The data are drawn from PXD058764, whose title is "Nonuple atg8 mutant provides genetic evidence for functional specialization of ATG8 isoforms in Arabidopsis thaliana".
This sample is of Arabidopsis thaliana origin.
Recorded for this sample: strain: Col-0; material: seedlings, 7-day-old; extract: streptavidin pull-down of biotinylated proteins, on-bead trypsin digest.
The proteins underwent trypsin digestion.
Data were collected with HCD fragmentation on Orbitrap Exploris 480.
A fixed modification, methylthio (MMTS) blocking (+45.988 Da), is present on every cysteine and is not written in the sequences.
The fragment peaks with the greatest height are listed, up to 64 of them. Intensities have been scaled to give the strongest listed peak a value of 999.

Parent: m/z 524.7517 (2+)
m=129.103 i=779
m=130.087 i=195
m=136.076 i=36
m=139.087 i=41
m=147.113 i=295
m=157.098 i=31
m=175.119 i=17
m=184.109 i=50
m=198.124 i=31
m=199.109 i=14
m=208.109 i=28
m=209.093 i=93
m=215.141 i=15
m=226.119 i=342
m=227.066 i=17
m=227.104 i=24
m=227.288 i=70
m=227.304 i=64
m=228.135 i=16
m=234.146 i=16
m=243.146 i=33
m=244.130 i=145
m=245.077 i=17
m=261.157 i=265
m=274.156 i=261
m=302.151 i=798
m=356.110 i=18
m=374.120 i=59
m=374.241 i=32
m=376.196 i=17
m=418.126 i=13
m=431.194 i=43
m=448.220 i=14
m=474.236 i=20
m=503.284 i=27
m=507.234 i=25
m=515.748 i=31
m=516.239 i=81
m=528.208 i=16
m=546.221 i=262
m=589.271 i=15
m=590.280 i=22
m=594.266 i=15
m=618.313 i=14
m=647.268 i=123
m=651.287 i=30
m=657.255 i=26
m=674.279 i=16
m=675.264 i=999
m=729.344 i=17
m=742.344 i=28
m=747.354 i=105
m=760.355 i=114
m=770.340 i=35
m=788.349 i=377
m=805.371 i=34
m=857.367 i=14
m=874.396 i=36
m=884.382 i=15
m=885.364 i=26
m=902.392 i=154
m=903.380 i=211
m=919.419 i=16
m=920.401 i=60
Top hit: [Acetyl]-MEKDELNK (likely); else [Acetyl]-MKEDELNK (unlikely)
The order of two neighbouring residues is in doubt.
What each peak is (top candidate): 129.103 -> y1-H2O; 130.087 -> y1-NH3; 147.113 -> y1; 227.066 -> int DE-H2O; 228.135 -> int LN; 243.146 -> y2-H2O; 244.130 -> y2-NH3; 245.077 -> int DE; 261.157 -> y2; 374.241 -> y3; 431.194 -> b3; 503.284 -> y4; 515.748 -> precursor-H2O^2; 516.239 -> precursor-NH3^2; 528.208 -> b4-H2O; 546.221 -> b4; 618.313 -> y5; 647.268 -> a5; 657.255 -> b5-H2O; 675.264 -> b5; 760.355 -> a6; 770.340 -> b6-H2O; 788.349 -> b6; 874.396 -> a7; 884.382 -> b7-H2O; 885.364 -> b7-NH3; 902.392 -> b7